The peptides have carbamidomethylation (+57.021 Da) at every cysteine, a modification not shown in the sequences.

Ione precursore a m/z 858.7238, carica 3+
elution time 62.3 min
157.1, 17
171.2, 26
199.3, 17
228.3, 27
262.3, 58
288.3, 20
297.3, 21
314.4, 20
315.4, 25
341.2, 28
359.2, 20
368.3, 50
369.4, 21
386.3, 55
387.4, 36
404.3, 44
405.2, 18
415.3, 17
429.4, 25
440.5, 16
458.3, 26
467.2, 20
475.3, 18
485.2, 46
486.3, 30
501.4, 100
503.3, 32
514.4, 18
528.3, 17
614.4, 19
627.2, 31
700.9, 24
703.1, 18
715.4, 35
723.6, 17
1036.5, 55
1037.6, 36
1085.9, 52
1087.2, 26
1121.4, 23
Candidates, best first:
#1 SGSTAVGVMVSPTHMYFIN[+0.9840]CGDSR	likely
Explained peaks: y1-H2O+ at 157.1, y2+ at 262.3, y3-H2O+ at 359.2, b5-H2O+ at 386.3, b5+ at 404.3, a6+ at 475.3, y8++ or b6-H2O+ at 485.2, y12+++ at 501.4, b6+ at 503.3, y11++ at 700.9, y18++ at 1036.5, y19++ at 1085.9, y20++ at 1121.4

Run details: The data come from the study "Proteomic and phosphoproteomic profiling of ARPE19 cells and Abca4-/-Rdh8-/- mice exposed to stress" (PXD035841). Species in the dataset: Homo sapiens and Mus musculus. Sample conditions: genotype: Abca4-/-Rdh8-/- double knockout; material: retina. Proteolysis: trypsin. Tandem mass spectra were obtained on Orbitrap Fusion Lumos by means of HCD fragmentation. Fragments were measured at unit resolution, so match them within 0.5 m/z.